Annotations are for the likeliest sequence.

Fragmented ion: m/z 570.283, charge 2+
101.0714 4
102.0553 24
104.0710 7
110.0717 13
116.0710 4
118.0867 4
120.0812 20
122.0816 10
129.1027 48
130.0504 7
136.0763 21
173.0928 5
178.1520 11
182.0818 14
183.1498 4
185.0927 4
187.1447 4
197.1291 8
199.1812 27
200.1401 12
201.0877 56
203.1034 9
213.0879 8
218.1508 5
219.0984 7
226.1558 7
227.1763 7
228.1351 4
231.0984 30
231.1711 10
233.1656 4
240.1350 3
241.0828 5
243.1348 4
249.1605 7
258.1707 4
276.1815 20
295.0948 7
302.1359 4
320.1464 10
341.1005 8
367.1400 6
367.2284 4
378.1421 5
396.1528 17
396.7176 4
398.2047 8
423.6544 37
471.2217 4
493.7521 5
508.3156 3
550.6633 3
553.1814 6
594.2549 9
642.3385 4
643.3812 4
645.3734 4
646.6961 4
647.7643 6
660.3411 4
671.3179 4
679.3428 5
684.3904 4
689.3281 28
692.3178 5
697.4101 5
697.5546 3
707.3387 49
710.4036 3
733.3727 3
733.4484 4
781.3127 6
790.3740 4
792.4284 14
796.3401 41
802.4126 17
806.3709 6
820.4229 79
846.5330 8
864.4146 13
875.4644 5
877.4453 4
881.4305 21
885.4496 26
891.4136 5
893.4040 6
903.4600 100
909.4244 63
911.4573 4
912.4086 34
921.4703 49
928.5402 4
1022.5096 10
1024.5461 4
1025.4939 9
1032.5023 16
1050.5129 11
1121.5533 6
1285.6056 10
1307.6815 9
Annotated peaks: 219.0984 [y2] | 320.1464 [y3] | 396.1528 [b3] | 594.2549 [b5] | 707.3387 [b6] | 820.4229 [b7] | 921.4703 [b8] | 1050.5129 [b9] | 201.0877 [y2-H2O] | 302.1359 [y3-H2O] | 241.0828 [b2-H2O] | 378.1421 [b3-H2O] | 689.3281 [b6-H2O] | 802.4126 [b7-H2O] | 903.4600 [b8-H2O] | 1032.5023 [b9-H2O] | 102.0553 [a1] | 231.0984 [a2] | 679.3428 [a6] | 792.4284 [a7] | 199.1812 [internal-LL-CO] | 227.1763 [internal-LL] | 110.0717 [imm H]
Leading candidate: EEHPTLLTEA (prob. 0.99)
PTMs: none | Formula: C49H78N12O19 | Intensity explained: 45%

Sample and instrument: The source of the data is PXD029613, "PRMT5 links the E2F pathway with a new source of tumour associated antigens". The sample comes from Homo sapiens. The sample: strain: HCT116; material: colon cancer cells. Sample preparation did not include digestion with a protease. Analysis was carried out on Orbitrap Fusion Lumos.